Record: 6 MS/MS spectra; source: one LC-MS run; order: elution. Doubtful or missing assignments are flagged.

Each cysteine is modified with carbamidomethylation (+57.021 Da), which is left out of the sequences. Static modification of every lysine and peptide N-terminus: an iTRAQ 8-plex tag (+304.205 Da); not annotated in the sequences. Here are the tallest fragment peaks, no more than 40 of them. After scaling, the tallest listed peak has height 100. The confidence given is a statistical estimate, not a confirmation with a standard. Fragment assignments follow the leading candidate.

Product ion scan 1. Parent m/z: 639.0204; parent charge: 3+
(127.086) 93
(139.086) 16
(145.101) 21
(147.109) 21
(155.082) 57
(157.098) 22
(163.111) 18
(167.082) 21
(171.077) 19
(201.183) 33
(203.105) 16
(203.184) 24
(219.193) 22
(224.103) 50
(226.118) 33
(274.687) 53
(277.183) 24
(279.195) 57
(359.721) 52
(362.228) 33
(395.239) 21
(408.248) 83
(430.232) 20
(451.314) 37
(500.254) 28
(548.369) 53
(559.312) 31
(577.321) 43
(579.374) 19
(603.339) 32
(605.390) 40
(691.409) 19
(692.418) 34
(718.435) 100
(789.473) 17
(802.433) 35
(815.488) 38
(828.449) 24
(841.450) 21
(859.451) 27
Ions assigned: no assignments
Candidates, best first: no peptide assigned

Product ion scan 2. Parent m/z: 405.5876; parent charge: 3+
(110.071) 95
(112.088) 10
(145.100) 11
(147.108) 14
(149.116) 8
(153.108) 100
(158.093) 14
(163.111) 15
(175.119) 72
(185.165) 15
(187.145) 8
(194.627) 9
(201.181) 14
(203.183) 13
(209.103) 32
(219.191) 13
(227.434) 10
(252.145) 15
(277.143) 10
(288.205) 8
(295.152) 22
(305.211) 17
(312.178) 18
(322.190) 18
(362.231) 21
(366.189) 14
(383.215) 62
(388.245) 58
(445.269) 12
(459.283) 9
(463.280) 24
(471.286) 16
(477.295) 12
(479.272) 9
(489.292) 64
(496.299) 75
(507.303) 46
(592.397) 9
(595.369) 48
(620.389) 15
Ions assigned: y1 +R at 175.119, y2 +H at 312.178, y3 +A at 383.215, y4 +I at 496.299, y5 +V at 595.369, b2 +TT at 507.303, b3 +I at 620.389, y1-NH3 at 158.093, y2-NH3 at 295.152, y3-NH3 at 366.189, y4-NH3 at 479.272, b2-H2O at 489.292, a3 at 592.397, int. AH at 209.103, int. IAH at 322.190, imm H at 110.071, imm R-NH3 at 112.088, whole tag at 305.211
Candidates, best first:
  TTIVIAHR | good, 95%
Theoretical neutral mass: 1213.7450 Da
Mass error: -3.3 ppm
Intensity explained: 61%
Bonds covered: 6 of 7
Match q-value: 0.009
Order taken from the database: T1-T2

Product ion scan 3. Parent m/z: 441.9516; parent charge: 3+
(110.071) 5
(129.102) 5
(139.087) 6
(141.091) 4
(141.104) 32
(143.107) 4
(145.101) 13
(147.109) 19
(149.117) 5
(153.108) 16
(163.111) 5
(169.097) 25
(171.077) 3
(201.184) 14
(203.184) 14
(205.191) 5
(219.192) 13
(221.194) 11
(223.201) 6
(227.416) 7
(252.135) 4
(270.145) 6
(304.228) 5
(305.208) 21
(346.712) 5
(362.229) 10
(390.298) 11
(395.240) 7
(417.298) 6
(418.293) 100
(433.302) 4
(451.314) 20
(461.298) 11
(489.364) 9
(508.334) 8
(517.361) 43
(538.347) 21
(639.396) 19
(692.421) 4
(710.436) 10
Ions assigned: y1 +K at 451.314, y2 +S at 538.347, y3 +T at 639.396, y4 +A at 710.436, b1 +L at 418.293, b2 +V at 517.361, y1-H2O at 433.302, y4-H2O at 692.421, y4-H2O++ at 346.712, y5-H2O++ at 395.240, a1 at 390.298, a2 at 489.364, int. PA at 169.097, int. PAT-H2O at 252.135, int. PAT at 270.145, whole tag at 305.208
Candidates, best first:
  LVPATSK | good, 95%
Theoretical neutral mass: 1322.8383 Da
Mass error: -4.0 ppm
Intensity explained: 58%
Bonds covered: 6 of 6
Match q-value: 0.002
Order taken from the database: none

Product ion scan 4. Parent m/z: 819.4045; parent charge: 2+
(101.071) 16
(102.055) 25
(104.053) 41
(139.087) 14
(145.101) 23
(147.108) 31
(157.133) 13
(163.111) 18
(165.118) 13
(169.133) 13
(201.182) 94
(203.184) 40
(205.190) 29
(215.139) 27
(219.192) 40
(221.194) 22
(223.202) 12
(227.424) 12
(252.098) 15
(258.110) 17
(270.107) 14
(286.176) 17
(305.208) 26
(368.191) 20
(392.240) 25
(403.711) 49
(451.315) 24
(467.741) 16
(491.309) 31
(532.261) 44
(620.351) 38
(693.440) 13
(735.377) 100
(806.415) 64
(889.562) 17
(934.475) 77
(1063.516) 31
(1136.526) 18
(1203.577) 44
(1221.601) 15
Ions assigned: no assignments
Candidates, best first: no peptide assigned

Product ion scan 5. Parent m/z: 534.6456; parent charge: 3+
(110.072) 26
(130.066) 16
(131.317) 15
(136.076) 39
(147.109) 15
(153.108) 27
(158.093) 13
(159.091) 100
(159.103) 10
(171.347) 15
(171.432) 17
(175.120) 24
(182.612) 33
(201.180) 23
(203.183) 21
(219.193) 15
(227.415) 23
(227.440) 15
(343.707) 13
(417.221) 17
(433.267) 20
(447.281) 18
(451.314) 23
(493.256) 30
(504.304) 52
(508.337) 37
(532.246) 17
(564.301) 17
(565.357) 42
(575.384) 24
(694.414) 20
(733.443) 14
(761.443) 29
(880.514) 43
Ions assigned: no assignments
Candidates, best first: no confident match

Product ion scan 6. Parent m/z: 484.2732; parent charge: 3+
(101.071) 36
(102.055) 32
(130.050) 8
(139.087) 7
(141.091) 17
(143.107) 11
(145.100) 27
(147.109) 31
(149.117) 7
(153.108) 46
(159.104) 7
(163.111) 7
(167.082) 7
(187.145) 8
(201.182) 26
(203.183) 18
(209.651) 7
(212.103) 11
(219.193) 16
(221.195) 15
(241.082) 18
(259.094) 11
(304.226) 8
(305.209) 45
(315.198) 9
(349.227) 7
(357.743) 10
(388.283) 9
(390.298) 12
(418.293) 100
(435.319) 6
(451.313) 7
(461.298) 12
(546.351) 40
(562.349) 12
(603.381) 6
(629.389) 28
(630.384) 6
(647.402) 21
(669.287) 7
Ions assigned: no assignments
Candidates, best first: unidentified

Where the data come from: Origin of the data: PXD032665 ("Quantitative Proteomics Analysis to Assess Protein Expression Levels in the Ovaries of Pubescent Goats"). The sample material stems from Capra hircus. Experimental condition: strain: Anhui white goat; material: ovary; itraq mix: prepubertal and pubertal ovaries. Proteins were cut into peptides with trypsin. Spectrometer: Q Exactive HF.